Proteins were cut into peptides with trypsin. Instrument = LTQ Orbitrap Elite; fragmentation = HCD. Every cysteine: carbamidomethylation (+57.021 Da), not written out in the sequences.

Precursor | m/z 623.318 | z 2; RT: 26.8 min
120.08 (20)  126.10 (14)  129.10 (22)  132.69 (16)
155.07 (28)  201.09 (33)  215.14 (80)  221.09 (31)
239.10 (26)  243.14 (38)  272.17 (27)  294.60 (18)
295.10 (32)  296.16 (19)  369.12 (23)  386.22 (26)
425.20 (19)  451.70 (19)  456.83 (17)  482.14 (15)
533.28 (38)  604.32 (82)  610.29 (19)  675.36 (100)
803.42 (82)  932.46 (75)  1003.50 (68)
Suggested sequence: ELAEQAAFNPR, 99%
Explained intensity: 72%
Backbone bonds with an ion: 8 of 10
Observed mass: 1244.621 Da
Fragment annotation:
120.08 (20) [imm. F]  126.10 (14) [?]  129.10 (22) [?]  132.69 (16) [?]
155.07 (28) [?]  201.09 (33) [AE internal]  215.14 (80) [a2]  221.09 (31) [?]
239.10 (26) [?]  243.14 (38) [b2]  272.17 (27) [y2]  294.60 (18) [?]
295.10 (32) [?]  296.16 (19) [b3-H2O]  369.12 (23) [?]  386.22 (26) [y3]
425.20 (19) [b4-H2O]  451.70 (19) [?]  456.83 (17) [?]  482.14 (15) [?]
533.28 (38) [y4]  604.32 (82) [y5]  610.29 (19) [?]  675.36 (100) [y6]
803.42 (82) [y7]  932.46 (75) [y8]  1003.50 (68) [y9]